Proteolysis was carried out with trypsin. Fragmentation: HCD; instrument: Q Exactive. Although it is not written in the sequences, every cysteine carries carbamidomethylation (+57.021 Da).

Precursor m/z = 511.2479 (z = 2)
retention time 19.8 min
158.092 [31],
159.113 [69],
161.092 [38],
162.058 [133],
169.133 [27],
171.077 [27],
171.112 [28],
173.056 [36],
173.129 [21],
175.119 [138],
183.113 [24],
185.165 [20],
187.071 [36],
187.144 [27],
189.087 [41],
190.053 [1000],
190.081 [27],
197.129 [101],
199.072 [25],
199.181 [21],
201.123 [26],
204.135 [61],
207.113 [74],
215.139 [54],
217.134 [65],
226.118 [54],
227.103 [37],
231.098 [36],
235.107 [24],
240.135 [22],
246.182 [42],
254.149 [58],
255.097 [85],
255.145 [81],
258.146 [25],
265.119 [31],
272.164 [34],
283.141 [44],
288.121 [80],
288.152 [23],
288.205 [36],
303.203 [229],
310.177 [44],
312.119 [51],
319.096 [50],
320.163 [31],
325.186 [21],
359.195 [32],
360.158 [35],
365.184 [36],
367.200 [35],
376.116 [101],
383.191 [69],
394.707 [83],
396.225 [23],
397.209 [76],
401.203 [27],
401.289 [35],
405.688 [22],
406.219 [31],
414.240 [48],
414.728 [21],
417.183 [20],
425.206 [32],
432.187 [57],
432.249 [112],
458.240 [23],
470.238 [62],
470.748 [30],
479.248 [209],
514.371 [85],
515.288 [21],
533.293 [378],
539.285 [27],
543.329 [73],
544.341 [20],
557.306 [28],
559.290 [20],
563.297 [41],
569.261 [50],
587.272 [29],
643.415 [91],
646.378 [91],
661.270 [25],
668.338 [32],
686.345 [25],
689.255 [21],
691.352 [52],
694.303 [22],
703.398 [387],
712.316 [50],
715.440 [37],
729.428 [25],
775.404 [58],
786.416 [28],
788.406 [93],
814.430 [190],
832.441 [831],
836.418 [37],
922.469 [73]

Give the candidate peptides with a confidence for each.
[+42.0106]-M[+15.9949]EGITEGVK
Confidence: 99%
Other contenders: none

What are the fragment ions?
b1 190.053
y8 832.441
y7 703.398
y5 533.293
y3 303.203
precursor-CH4SO^2 479.248
y8-H2O 814.430
a1 162.058
y4 432.249
b3 376.116
int(IT-H2O) 197.129
y6 646.378
b2-CH4SO 255.097
int(TEG) 288.121
int(IT) 215.139
b3-CH4SO 312.119
b7-CH4SO 712.316
b2 319.096
y2 246.182
int(EG) 187.071
int(TE) 231.098
b4-CH4SO 425.206
int(GI) 171.112
int(IT-CO) 187.144
int(EGIT) 401.203
y5-H2O^2 258.146
y5-H2O 515.288

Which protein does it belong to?
Uncharacterized protein At2g34160-like (LOC104222383, A0A1U7VVT8, Nicotiana sylvestris), residues 1 to 9; it is shared, with other genes numbering 1.